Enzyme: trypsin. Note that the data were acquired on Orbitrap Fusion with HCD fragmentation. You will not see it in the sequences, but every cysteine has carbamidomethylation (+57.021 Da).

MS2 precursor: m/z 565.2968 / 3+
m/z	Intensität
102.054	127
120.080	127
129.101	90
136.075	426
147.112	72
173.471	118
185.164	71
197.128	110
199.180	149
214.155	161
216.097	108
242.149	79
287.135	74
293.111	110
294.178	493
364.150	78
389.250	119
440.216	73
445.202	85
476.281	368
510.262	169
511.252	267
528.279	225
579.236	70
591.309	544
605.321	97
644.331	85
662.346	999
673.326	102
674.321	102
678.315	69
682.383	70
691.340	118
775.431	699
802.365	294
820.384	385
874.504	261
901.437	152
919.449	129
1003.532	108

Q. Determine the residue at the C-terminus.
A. Residue: lysine (K).

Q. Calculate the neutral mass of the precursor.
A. It is 1692.869 Da, since (m/z − 1.00728) × 3 gives that value.

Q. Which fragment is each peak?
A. 662.346 (y5), 775.431 (y6), 591.309 (y4), 136.075 (imm(Y)), 820.384 (b7), 476.281 (y3), 802.365 (b7-H2O), 511.252 (b5-NH3), 874.504 (y7), 528.279 (b5), 510.262 (b5-H2O), 214.155 (a2), 901.437 (b8-H2O), 919.449 (b8), 102.054 (imm(E)), 389.250 (y2), 691.340 (b6), 293.111 (internal YE), 1003.532 (y8), 216.097 (internal SQ), 673.326 (b6-H2O), 674.321 (b6-NH3), 129.101 (y1-H2O), 644.331 (y5-H2O), 445.202 (internal DSK[+114.0429]), 242.149 (b2), 364.150 (internal AYE), 287.135 (internal SQA), 440.216 (b4-NH3), 147.112 (y1)

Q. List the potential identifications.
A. QISQAYEVLADSK[+114.0429]K
Confidence: 0.99

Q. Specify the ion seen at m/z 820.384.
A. The peak at m/z 820.384 is the ion b7, which here means the first 7 residues (QISQAYE), charge 1+.

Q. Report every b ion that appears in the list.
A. b2, b5, b6, b7 and b8.

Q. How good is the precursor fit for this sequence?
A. The deviation from the calculated m/z of 565.2967 is +0.2 ppm.

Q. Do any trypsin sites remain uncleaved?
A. It has none.